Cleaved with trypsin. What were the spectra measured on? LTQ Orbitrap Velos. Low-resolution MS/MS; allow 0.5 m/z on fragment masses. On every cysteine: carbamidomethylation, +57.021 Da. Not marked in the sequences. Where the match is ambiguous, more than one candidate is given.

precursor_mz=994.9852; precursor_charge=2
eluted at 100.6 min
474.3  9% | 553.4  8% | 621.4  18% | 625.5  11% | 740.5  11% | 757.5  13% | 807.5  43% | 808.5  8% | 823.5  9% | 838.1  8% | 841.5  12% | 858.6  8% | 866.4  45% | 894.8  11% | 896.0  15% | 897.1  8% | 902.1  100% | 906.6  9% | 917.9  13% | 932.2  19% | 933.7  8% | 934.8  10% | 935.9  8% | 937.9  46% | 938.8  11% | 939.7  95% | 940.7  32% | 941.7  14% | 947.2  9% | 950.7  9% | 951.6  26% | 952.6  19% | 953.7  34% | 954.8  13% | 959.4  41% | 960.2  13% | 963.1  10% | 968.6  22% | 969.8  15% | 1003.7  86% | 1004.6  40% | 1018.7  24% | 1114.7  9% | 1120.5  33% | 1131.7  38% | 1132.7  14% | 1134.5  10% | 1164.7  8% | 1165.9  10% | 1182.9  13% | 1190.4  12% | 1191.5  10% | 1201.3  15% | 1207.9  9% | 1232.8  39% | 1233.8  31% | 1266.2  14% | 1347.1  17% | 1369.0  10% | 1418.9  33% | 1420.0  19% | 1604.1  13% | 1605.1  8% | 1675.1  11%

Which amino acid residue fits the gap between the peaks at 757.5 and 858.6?
The residue mass of threonine (T) is 101.0, which matches the gap of 101.1.

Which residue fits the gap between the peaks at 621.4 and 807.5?
The residue mass of tryptophan (W) is 186.1, which matches the gap of 186.1.

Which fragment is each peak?
474.3 -> y4 | 621.4 -> y5 +M[Oxidation] | 807.5 -> y6 +W | 906.6 -> y7 +V | 1003.7 -> y8 +P | 1131.7 -> y9 +Q | 1232.8 -> y10 +T | 1418.9 -> y11 +W | 1675.1 -> y14 +AGQ | 838.1 -> y14²⁺ | 894.8 -> y15²⁺ +I | 757.5 -> b7 | 858.6 -> b8 +T | 1114.7 -> y9-NH3 | 553.4 -> b6-H2O | 740.5 -> b7-NH3 | 841.5 -> b8-NH3 | 968.6 -> b9-H2O | 1164.7 -> b11-H2O | 808.5 -> y6 M+1 | 969.8 -> b9-H2O M+1 | 1004.6 -> y8 M+1 | 1132.7 -> y9 M+1 | 1233.8 -> y10 M+1 | 1420.0 -> y11 M+1

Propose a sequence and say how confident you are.
NSIAGQWTQPVWM[Oxidation]GELR (confidence 0.99)

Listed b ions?
b7 and b8.

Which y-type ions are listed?
y4, y5, y6, y7, y8, y9, y10, y11, y14 and y15.